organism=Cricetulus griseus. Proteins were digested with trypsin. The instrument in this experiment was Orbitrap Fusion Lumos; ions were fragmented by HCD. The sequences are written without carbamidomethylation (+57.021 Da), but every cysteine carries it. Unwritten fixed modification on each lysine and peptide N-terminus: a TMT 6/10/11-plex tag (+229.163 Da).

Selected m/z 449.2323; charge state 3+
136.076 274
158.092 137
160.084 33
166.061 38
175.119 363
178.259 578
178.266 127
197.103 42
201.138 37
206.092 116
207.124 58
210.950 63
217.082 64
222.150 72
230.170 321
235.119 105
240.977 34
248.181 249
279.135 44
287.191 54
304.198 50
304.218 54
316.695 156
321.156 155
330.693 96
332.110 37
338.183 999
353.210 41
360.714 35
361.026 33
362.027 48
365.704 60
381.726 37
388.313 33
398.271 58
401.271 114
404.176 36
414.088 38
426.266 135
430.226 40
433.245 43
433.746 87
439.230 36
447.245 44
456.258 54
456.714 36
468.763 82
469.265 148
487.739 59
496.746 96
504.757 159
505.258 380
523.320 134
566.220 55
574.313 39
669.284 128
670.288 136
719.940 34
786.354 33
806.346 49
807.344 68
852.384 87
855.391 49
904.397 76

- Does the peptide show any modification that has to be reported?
  None.

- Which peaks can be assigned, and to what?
  136.076 imm Y | 158.092 y1-NH3 | 175.119 y1 | 222.150 b2 2+ | 230.170 whole tag | 287.191 b1 | 321.156 y2-NH3 | 330.693 b4-NH3 2+ | 332.110 int SED | 338.183 y2 | 426.266 b2-NH3 | 447.245 b6 2+ | 504.757 b7 2+ | 523.320 b3-NH3 | 566.220 int PHSED | 669.284 y5 | 806.346 y6

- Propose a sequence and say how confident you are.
  GRPHSEDYR - 99%

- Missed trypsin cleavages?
  None were missed.

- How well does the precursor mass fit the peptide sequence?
  Since the calculated m/z is 449.2319, the error works out to +1.0 ppm.